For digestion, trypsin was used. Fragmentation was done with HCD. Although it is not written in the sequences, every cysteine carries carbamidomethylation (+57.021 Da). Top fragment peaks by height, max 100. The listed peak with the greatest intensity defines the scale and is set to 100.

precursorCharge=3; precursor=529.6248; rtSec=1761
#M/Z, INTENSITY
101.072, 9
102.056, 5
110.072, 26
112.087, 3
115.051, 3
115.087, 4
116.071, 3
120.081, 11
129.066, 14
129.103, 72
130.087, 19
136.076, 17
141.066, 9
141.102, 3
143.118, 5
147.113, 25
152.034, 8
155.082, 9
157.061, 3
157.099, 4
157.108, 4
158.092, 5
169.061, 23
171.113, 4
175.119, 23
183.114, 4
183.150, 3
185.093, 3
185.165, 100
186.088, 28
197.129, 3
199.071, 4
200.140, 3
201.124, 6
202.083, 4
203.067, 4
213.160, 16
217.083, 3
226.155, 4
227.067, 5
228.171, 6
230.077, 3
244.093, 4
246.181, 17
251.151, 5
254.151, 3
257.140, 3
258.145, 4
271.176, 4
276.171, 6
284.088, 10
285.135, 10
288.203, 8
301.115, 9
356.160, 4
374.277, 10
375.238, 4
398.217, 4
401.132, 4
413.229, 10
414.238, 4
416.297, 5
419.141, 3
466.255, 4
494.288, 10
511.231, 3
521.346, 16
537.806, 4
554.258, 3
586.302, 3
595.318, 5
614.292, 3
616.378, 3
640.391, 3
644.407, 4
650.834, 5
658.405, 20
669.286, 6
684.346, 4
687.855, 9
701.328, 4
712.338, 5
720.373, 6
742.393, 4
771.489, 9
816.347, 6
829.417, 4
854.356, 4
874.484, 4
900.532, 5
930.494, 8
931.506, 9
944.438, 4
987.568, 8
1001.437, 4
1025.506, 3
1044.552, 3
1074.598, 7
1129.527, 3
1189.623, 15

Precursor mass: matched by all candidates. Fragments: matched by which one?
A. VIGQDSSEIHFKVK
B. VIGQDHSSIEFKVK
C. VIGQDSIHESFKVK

VIGQDSSEIHFKVK, candidate A. The matched b and y ions number 15 for A, 10 for B and 13 for C.

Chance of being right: 99%
Explained peaks:
- y_1, 147.113
- y_2, 246.181
- y_3, 374.277
- y_4, 521.346
- y_5, 658.405
- y_6, 771.489
- y_7, 900.532
- y_8, 987.568
- y_8²⁺, 494.288
- y_9, 1074.598
- y_9²⁺, 537.806
- y_10, 1189.623
- y_10²⁺, 595.318
- y_12²⁺, 687.855
- b_2, 213.160
- y_1-H2O, 129.103
- y_1-NH3, 130.087
- y_2-H2O, 228.171
- y_11-NH3²⁺, 650.834
- a_2, 185.165
- internal GQD, 301.115
- internal FKV, 375.238
- internal IHF, 398.217
- internal HFK, 413.229
- internal DSSE, 419.141
- Q immonium, 101.072
- E immonium, 102.056
- H immonium, 110.072
- F immonium, 120.081